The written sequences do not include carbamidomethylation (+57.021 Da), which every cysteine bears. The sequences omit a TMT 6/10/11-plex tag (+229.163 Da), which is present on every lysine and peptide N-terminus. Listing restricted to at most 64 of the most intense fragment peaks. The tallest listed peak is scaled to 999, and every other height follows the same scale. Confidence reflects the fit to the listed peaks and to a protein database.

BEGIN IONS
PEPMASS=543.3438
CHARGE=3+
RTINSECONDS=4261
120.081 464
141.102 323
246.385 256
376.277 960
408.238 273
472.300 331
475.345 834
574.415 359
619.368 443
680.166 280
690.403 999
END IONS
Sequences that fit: {"ELFAPVPAVVK": "secure"}
Modifications: only the fixed ones | Formula: C73[13C]8H132N14[15N]2O18 | Calculated mass: 1627.0115 Da | Precursor mass error: -1.2 ppm | Cleavages seen: 6 of 10 | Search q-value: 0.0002 | From protein: Pericentriolar material 1 protein isoform X1 (pcm1, A0AC58GAP5) | Protein positions: 180-190 | Neutral mass: 1627.010 Da | Order not fixed by the main ion series: E1-L2, P5-A8
Peak assignments:
376.277  y1
475.345  y2
574.415  y3
472.300  b2
619.368  b3
690.403  b4
120.081  imm(F)

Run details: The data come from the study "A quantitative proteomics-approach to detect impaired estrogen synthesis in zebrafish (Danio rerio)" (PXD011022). Material from Danio rerio was analysed. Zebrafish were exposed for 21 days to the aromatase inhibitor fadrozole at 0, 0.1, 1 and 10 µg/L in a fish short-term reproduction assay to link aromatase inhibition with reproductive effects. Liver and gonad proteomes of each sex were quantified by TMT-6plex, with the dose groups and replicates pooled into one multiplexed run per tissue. Sample conditions: material: testis; time: 21 days exposure. Proteins were digested with trypsin. Spectrometer: Q Exactive.